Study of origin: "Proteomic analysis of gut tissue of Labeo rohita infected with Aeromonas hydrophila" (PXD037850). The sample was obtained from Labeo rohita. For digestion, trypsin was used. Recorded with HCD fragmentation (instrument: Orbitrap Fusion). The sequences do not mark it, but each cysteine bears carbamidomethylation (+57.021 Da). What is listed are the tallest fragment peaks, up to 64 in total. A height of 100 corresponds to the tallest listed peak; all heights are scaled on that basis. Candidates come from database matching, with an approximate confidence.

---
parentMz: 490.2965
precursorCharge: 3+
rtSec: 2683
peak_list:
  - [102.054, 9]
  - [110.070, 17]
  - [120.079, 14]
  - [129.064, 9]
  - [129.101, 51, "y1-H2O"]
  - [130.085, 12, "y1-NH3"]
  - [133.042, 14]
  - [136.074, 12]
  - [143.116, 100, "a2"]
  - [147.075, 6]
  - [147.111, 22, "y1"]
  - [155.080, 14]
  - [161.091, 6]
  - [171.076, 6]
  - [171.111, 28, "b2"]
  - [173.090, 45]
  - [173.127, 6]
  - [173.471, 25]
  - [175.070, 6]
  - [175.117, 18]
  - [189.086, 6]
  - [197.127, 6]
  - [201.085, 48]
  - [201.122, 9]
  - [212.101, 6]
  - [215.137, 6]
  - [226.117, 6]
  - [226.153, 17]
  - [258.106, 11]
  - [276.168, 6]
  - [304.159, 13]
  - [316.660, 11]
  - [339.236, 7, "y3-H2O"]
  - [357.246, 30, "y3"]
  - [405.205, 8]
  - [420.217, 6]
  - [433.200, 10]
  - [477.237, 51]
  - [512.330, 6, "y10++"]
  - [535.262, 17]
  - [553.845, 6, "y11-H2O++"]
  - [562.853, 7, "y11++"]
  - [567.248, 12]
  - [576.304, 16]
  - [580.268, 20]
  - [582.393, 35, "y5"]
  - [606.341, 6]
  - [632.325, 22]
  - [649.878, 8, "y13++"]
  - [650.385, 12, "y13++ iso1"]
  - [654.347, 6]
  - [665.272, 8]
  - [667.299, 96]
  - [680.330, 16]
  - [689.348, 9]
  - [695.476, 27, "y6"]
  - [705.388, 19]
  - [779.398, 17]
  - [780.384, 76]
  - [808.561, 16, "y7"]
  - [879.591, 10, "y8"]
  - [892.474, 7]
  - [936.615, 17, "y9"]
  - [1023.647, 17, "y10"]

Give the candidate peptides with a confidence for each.
AVSSTSGAILPKPIK
Assignment confidence: confident, 99%

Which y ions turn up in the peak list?
y1, y3, y5, y6, y7, y8, y9, y10, y11 and y13.

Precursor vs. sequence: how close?
Using the theoretical m/z of 490.2960, one obtains an error of +1.1 ppm.

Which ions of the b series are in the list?
b2.

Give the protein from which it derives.
Essential MCU regulator, mitochondrial (H4Q32_004761, A0ABQ8MZ78), residues 40 to 54.